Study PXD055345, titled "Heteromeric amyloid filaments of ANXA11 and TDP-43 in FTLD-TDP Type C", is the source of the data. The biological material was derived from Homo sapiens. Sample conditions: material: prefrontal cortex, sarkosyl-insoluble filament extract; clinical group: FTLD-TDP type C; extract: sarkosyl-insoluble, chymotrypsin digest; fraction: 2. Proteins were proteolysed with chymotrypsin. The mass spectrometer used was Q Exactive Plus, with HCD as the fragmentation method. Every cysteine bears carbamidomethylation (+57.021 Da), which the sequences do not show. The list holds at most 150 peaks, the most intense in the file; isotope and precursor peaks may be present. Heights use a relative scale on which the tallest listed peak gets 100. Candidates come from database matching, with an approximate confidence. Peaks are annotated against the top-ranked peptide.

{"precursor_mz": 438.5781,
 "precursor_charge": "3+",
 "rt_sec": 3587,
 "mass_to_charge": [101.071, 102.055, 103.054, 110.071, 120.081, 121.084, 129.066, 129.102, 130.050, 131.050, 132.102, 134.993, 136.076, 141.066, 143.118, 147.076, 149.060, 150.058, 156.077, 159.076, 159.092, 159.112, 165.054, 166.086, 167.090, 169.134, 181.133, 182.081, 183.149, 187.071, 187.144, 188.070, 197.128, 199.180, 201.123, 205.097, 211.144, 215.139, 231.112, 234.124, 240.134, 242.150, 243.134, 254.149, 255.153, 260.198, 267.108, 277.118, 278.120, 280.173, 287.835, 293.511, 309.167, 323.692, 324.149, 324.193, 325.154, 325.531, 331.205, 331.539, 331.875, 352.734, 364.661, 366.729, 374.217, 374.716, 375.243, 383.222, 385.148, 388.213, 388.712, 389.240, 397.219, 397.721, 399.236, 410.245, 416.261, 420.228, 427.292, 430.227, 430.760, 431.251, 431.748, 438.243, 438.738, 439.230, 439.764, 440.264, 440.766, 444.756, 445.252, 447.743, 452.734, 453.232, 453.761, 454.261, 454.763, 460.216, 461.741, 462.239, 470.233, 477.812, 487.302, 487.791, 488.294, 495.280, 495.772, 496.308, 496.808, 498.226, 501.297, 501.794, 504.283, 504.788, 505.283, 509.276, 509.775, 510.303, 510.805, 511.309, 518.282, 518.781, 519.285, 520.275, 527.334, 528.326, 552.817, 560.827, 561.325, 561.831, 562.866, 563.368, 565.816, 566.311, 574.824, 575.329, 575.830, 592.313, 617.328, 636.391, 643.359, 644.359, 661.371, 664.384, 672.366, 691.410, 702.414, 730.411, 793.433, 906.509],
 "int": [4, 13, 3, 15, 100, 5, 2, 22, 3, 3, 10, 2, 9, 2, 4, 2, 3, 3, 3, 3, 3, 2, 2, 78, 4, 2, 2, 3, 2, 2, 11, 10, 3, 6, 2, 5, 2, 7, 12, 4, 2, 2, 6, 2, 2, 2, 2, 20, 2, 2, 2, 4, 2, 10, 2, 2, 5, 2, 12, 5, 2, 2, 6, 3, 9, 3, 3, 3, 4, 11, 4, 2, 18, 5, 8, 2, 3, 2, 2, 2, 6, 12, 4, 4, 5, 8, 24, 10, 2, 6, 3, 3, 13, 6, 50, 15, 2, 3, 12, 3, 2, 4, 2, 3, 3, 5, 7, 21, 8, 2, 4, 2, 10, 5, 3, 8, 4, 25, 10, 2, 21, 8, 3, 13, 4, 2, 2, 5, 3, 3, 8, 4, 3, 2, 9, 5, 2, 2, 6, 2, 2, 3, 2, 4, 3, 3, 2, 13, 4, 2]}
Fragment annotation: 166.086 [y1], 399.236 [b3], 527.334 [b4], 664.384 [b5], 793.433 [b6], 397.219 [b6^2+], 906.509 [b7], 453.761 [b7^2+], 510.303 [b8^2+], 574.824 [b9^2+], 277.118 [y2-H2O], 323.692 [b5-H2O^2+], 388.213 [b6-H2O^2+], 444.756 [b7-H2O^2+], 445.252 [b7-NH3^2+], 501.297 [b8-H2O^2+], 565.816 [b9-H2O^2+], 566.311 [b9-NH3^2+], 636.391 [a5], 215.139 [LE-CO internal], 243.134 [LE internal], 267.108 [HE internal], 102.055 [E immonium], 110.071 [H immonium], 120.081 [F immonium], 121.084 [F immonium iso1], 167.090 [y1 iso1], 278.120 [y2-H2O iso1], 324.193 [b5-H2O^2+ iso1], 388.712 [b6-H2O^2+ iso1], 397.721 [b6^2+ iso1], 454.261 [b7^2+ iso1], 454.763 [b7^2+ iso2], 501.794 [b8-H2O^2+ iso1], 510.805 [b8^2+ iso1], 511.309 [b8^2+ iso2], 575.329 [b9^2+ iso1], 575.830 [b9^2+ iso2]
Suggested sequence: RLEKHELIEF
Reliability: near certain
Modified residues: none; Share of listed intensity explained: 46%; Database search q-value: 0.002; Source protein: Clathrin heavy chain 1 (CLTC, Q00610); Position in protein: 1498-1507; Neutral mass: 1312.712 Da; Residues the ladder does not order: R1-E3